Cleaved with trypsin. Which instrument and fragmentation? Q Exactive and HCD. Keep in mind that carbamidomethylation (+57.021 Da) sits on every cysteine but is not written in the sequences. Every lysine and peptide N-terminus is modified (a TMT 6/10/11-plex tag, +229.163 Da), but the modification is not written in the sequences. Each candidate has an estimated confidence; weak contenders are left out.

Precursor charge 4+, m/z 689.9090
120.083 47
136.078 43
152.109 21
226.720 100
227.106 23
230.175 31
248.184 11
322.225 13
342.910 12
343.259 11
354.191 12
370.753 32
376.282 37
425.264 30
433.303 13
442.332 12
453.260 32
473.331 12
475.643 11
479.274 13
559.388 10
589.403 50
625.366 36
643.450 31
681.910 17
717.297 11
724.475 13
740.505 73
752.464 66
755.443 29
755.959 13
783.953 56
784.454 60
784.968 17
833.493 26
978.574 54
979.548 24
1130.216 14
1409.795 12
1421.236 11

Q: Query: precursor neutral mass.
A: Evaluating 4 × (m/z − 1.00728) gives 2755.607 Da.

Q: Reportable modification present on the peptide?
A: No, there is none to report.

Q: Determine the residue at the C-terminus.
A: Lysine [K].

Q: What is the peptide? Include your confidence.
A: LVFYPEIVGFIEEEKEK
Reliability: very high
Other possibilities: none found

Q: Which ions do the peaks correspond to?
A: 376.282 (y1) | 625.366 (y6 2+) | 681.910 (y7 2+) | 755.443 (y8 2+) | 783.953 (y9 2+) | 833.493 (y10 2+) | 343.259 (b1) | 442.332 (b2) | 589.403 (b3) | 752.464 (b4) | 978.574 (b6) | 724.475 (a4) | 227.106 (internal-PE) | 120.083 (imm F) | 136.078 (imm Y) | 230.175 (whole tag) | 784.454 (y9 2+ isotope) | 784.968 (y9 2+ 2nd isotope)

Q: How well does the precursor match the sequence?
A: The calculated m/z equals 689.8987; accordingly, the error equals +14.9 ppm.

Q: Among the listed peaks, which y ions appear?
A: y1, y6, y7, y8, y9 and y10.

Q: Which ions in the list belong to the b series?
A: b1, b2, b3, b4 and b6.